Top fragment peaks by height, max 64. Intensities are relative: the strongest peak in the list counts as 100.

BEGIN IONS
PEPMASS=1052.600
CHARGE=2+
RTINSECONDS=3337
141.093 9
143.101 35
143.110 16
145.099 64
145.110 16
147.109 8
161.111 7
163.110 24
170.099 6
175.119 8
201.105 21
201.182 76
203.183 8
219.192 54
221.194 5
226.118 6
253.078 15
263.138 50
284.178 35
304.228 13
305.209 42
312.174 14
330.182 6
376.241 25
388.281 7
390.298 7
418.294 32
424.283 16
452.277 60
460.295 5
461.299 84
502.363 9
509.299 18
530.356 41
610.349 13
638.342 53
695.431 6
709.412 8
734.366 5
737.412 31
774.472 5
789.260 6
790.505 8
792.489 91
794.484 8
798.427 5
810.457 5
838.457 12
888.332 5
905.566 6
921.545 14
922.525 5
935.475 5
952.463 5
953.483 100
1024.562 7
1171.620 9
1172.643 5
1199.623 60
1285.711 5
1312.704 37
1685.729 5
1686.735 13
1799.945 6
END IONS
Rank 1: [+304.2054]-FGEVTDVFIPK[+304.2054]PF
Estimated probability: 99%
Modified residues: an iTRAQ 8-plex tag on the N-terminus and an iTRAQ 8-plex tag on K11
Bond coverage: 10 of 12
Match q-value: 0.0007
Precursor neutral mass: 2103.185 Da
Termini: one end was not made by the enzyme
Fragment annotation: 263.138 y2 | 695.431 y3 | 792.489 y4 | 905.566 y5 | 452.277 b1 | 509.299 b2 | 638.342 b3 | 737.412 b4 | 838.457 b5 | 953.483 b6 | 1199.623 b8 | 1312.704 b9 | 935.475 b6-H2O | 424.283 a1 | 610.349 a3 | 709.412 a4 | 810.457 a5 | 1171.620 a8 | 502.363 PK[+304.2054]-CO internal | 530.356 PK[+304.2054] internal | 790.505 FIPK[+304.2054] internal | 305.209 whole tag

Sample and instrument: This sample is of Penaeus vannamei origin. Sample conditions: material: hepatopancreas; treatment: white spot syndrome virus infection; time: 12 h post infection. Proteins were cut into peptides with trypsin. MS/MS acquired on Q Exactive HF.